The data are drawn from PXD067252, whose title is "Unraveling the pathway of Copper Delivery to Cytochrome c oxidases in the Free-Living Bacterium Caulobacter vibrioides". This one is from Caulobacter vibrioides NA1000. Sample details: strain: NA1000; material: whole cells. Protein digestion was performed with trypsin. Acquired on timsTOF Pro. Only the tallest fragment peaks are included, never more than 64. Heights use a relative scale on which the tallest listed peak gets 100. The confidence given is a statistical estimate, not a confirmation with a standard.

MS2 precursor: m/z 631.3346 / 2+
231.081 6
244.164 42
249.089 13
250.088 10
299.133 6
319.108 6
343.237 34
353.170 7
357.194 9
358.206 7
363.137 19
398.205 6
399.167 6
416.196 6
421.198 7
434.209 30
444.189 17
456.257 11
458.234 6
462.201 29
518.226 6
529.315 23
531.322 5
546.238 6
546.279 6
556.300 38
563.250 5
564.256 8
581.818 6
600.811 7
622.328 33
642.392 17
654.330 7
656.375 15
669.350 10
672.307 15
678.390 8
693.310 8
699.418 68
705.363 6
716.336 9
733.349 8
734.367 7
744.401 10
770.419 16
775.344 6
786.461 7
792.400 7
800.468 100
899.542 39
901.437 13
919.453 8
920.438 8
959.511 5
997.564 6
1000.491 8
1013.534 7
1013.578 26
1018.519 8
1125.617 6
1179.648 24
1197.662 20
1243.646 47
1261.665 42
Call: M[Oxidation]TNVTGIWVPK
Probability: 0.99
Other contenders: none
Modifications: oxidation on M1; Calculated monoisotopic mass: 1260.6536 Da; Error: +0.8 ppm; Matched intensity: 61%; Bonds covered: 8 of 10; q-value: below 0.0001; Protein's organism: Caulobacter vibrioides; Neutral mass: 1260.655 Da
Fragment annotation:
231.08: b2-H2O
244.16: y2
249.09: b2
299.13: b3-CH4SO
343.24: y3
357.19: internal GIW
363.14: b3
398.21: b4-CH4SO
434.21: a4
444.19: b4-H2O
462.20: b4
529.32: y4
563.25: b5
622.33: precursor-H2O++
642.39: y5
699.42: y6
705.36: a7
716.34: b7-NH3
733.35: b7
800.47: y7
899.54: y8
901.44: b8-H2O
1000.49: b9-H2O
1013.58: y9
1018.52: b9
1261.67: precursor